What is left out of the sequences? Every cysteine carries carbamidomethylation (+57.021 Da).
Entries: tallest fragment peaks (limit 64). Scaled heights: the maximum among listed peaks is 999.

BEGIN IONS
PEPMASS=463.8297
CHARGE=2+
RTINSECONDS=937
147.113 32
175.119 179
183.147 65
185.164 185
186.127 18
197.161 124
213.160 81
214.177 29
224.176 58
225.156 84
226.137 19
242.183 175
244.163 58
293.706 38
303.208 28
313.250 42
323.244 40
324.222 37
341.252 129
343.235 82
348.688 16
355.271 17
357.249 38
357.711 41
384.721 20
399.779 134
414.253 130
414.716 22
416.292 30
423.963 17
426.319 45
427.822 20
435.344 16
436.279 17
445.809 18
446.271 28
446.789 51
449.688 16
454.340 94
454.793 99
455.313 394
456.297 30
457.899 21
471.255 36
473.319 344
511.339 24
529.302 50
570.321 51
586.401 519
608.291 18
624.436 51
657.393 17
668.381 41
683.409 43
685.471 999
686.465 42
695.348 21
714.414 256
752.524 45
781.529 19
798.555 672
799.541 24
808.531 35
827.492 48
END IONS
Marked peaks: 175.119 = y1 +R, 303.208 = y2 +K, 416.292 = y3 +L, 473.319 = y4 +G, 586.401 = y5 +L, 293.706 = y5 2+, 685.471 = y6 +V, 343.235 = y6 2+, 798.555 = y7 +L, 399.779 = y7 2+, 242.183 = b2 +KL, 341.252 = b3 +V, 454.340 = b4 +L, 624.436 = b6 +GL, 752.524 = b7 +K, 456.297 = y4-NH3, 781.529 = y7-NH3, 224.176 = b2-H2O, 225.156 = b2-NH3, 323.244 = b3-H2O, 324.222 = b3-NH3, 455.313 = precursor-NH3 2+, 185.164 = internal LV-CO, 213.160 = internal LV
Candidate: KLVLGLKR (prob. 99%)
Modified residues: none; Calculated monoisotopic mass: 925.6437 Da; Precursor error: +1.3 ppm; Matched intensity: 72%; Measured neutral mass: 925.645 Da; Order not shown by the fragments: none

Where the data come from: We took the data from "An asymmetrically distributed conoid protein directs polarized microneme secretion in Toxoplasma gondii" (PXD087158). The sample was sourced from Toxoplasma gondii ME49. Proteolysis was carried out with trypsin.